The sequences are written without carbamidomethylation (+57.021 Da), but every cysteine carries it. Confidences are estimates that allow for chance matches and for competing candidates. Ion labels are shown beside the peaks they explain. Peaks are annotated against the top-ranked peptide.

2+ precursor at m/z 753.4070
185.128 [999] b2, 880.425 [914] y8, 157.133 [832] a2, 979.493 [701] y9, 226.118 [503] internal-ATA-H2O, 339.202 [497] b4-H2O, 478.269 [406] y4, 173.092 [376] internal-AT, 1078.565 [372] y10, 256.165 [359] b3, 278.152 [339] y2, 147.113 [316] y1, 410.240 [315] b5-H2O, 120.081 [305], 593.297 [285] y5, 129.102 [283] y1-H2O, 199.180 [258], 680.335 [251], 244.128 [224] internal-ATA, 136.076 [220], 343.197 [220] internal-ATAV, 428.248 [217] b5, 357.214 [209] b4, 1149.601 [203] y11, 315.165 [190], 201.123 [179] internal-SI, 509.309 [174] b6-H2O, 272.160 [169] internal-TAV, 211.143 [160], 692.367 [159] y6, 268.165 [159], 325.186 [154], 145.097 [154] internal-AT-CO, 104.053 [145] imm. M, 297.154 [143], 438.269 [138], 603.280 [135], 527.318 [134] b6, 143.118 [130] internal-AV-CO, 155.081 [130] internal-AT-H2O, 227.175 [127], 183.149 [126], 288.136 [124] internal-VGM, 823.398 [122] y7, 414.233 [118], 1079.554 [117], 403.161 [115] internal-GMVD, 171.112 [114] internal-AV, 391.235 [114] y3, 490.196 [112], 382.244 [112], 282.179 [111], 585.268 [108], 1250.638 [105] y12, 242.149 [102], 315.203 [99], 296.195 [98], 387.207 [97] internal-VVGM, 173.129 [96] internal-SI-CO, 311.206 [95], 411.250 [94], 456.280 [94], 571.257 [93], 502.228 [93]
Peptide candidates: {"ALATAVVGMVDSIMK": 0.99}
Chemical formula: C65H116N16O20S2
Theoretical neutral mass: 1504.7993 Da
Mass error: +0.1 ppm
Share of listed intensity explained: 74%
Bond coverage: 13 of 14
Neutral mass: 1504.799 Da

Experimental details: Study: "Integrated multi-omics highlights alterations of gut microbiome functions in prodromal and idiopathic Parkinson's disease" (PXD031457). Recorded for this sample: organism: human gut metagenome; material: feces. Digestion of the proteins employed trypsin. Run on Q Exactive HF.